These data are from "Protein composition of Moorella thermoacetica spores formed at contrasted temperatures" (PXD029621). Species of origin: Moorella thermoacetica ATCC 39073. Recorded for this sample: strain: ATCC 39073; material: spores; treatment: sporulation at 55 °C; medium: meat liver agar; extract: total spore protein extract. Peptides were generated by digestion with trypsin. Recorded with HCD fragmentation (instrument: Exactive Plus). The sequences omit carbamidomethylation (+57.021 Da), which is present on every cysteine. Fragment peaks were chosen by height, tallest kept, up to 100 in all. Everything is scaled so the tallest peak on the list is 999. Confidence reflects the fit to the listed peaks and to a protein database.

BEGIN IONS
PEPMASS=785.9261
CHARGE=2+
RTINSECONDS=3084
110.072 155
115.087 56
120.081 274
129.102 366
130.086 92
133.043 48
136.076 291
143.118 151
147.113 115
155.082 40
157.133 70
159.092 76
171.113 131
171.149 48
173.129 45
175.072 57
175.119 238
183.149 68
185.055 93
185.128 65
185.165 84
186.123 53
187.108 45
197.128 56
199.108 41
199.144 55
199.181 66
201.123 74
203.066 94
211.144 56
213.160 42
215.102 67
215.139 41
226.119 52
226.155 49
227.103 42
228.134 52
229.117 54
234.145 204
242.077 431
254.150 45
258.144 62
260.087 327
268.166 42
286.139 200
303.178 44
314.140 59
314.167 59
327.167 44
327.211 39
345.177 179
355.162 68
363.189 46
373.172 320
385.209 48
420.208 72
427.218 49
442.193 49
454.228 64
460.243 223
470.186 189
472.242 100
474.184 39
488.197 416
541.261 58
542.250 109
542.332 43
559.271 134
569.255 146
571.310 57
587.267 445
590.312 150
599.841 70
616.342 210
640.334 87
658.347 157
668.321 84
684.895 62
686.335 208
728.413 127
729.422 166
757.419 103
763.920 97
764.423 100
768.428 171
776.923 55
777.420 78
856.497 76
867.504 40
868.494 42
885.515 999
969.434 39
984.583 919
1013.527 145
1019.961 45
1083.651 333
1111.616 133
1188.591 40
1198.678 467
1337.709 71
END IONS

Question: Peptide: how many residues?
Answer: A total of 15 residues.

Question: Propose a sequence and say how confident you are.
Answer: DSGLDVVVGLRPESK, 0.99

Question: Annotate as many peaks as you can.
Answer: {"y1-H2O": 129.10, "y1-NH3": 130.09, "int(GL-CO)": 143.12, "y1": 147.11, "int(GL)": 171.11, "int(VV-CO)": 171.15, "a2": 175.07, "b2-H2O": 185.06, "int(DV-CO)": 187.11, "int(PE-CO)": 199.11, "int(VV)": 199.14, "int(LD-CO)": 201.12, "b2": 203.07, "int(DV)": 215.10, "int(PE)": 227.10, "int(LD)": 229.12, "y2": 234.15, "b3-H2O": 242.08, "int(SGL)": 258.14, "b3": 260.09, "int(GLD)": 286.14, "int(GLR)": 327.21, "y3-H2O": 345.18, "b4-H2O": 355.16, "y3": 363.19, "b4": 373.17, "y7-NH3^2": 385.21, "y4": 460.24, "b5-H2O": 470.19, "b5": 488.20, "y10^2": 542.33, "a6": 559.27, "b6-H2O": 569.26, "b6": 587.27, "y11^2": 599.84, "y5": 616.34, "b7-H2O": 668.32, "y13^2": 684.90, "b7": 686.34, "y14^2": 728.41, "y6": 729.42, "parent-H2O^2": 776.92, "parent-H2O^2 13C": 777.42, "y8-H2O": 867.50, "y8-NH3": 868.49, "y8": 885.52, "y9": 984.58, "y10": 1083.65, "b11": 1111.62, "y11": 1198.68, "b13": 1337.71}

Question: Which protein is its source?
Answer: Ketol-acid reductoisomerase (NADP(+)) (ilvC, Q2RIS6), residues 38 to 52 (other genes whose proteins hold it: 2).

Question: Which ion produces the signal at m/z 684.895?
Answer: m/z 684.895 represents y13^2, namely the last 13 residues (GLDVVVGLRPESK), charge 2+.

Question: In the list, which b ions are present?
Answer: b2, b3, b4, b5, b6, b7, b11 and b13.